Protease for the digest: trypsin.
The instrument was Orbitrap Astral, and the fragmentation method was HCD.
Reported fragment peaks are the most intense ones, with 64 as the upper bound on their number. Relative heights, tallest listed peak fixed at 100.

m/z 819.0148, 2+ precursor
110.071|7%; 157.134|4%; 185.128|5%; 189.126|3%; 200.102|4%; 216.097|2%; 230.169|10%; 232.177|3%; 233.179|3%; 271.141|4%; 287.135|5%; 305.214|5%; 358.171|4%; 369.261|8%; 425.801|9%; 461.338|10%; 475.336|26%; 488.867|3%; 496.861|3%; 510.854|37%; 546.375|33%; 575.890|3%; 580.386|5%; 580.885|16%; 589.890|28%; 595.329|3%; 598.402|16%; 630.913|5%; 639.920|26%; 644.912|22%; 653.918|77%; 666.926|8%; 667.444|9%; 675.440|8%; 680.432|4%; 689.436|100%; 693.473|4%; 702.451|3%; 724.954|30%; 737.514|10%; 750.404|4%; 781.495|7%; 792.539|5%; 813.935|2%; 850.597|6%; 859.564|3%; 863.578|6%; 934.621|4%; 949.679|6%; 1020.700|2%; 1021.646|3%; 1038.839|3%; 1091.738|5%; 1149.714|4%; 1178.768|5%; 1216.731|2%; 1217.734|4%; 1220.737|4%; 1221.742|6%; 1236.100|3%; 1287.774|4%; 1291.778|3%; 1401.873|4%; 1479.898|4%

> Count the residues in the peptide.
It has 11 residues.

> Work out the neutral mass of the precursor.
By the relation M = (m/z − 1.00728) × 2, M is 1636.015 Da.

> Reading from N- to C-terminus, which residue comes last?
Glycine (G).

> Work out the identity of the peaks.
b8²⁺	689.436
b7²⁺	653.918
b5²⁺	546.375
b9²⁺	724.954
b6²⁺	589.890
b7-H2O²⁺	644.912
b6-H2O²⁺	580.885
b1	737.514
b10²⁺	781.495
b2	850.597
b6	1178.768
AL internal	185.128
whole tag	305.214
ASQ internal	287.135
b5	1091.738
AL-CO internal	157.134
QA internal	200.102
QAA internal	271.141
AASQ internal	358.171
b8-H2O²⁺	680.432
y2	189.126
b4	1020.700
SQ internal	216.097

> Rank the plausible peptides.
1. [+304.2071]-K[+304.2071]LVAASQAALG (confident)